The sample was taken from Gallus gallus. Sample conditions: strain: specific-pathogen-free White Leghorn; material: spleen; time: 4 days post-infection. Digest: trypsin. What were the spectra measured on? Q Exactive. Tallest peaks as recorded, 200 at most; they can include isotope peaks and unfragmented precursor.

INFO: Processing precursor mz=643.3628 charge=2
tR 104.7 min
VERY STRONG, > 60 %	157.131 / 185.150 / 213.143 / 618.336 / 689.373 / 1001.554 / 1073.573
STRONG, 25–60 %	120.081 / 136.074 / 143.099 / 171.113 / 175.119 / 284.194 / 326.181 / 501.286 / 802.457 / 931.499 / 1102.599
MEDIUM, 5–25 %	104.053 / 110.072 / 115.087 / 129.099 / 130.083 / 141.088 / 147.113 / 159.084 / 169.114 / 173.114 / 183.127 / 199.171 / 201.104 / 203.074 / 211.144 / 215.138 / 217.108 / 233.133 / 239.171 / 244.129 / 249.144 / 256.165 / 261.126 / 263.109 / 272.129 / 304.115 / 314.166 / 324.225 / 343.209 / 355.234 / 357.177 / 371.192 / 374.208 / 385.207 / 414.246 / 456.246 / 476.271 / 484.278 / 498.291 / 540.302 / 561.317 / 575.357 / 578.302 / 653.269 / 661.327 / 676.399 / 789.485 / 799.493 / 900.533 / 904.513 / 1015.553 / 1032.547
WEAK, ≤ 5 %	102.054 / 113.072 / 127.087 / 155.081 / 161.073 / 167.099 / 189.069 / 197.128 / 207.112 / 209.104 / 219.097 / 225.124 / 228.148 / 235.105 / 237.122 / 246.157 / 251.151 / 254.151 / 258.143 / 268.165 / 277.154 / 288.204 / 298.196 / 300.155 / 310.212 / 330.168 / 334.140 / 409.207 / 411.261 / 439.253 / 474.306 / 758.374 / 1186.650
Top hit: VLAAELAGFAPAR 0.90
Elemental formula: C59H96N16O16; Calculated mass: 1284.7190 Da; Precursor error: -6.2 ppm; Explained intensity: 37%; Protein: Sec1 family domain containing 2 (SCFD2, A0A1D5NZ00); Residues: 213-225; Precursor neutral mass: 1284.711 Da; Stretches of unproven order: none
Fragment annotation: imm(E) at 102.054, imm(F) at 120.081, y1 at 175.119, y2 at 246.157, internal LAA at 256.165, b3 at 284.194, y3-NH3 at 326.181, y3 at 343.209, b4 at 355.234, internal ELAG at 371.192, internal LAAE at 385.207, y4 at 414.246, b5 at 484.278, y5 at 561.317, y6 at 618.336, y7 at 689.373, y8 at 802.457, y9 at 931.499, y11 at 1073.573, y12 at 1186.650
Probably co-isolated: VALPDITTVTVR (2+), giving b2 at 171.113, y4 at 474.306, y6 at 676.399, y7 at 789.485, y8 at 904.513